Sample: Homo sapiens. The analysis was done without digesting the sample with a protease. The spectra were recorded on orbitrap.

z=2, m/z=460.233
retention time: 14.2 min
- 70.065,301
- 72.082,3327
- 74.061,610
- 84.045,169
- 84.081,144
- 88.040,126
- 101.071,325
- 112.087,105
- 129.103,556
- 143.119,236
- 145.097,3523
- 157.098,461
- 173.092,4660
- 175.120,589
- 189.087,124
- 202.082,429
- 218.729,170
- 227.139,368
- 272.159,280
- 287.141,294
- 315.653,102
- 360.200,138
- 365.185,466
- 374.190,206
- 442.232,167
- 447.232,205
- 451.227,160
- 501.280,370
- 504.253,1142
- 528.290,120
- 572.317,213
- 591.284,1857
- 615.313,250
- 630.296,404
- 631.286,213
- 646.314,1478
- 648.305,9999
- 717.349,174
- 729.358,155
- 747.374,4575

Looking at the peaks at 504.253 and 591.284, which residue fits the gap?
A gap of 87.031 fits serine (S), residue mass 87.032.

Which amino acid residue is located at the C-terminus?
Arginine, written R.

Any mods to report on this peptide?
No.

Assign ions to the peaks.
175.12,y1
360.20,y3
447.23,y4
504.25,y5
591.28,y6
648.31,y7
747.37,y8
374.19,y8²⁺
173.09,b2
272.16,b3
287.14,y6-H2O²⁺
630.30,y7-H2O
631.29,y7-NH3
315.65,y7-H2O²⁺
729.36,y8-H2O
365.19,y8-H2O²⁺
74.06,a1
145.10,a2
451.23,parent-H2O²⁺
129.10,int. VG-CO
157.10,int. VG
202.08,int. SN
72.08,imm. V
112.09,imm. R-NH3

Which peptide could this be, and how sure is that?
TAVGSGSNAR
Confidence: 99%

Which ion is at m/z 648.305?
The annotation at m/z 648.305 is y7, which stands for the last 7 residues (GSGSNAR), charge 1+.

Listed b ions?
b2 and b3.

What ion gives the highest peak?
m/z 648.305 corresponds to y7, i.e. the last 7 residues (GSGSNAR), charge 1+.

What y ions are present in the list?
y1, y3, y4, y5, y6, y7 and y8.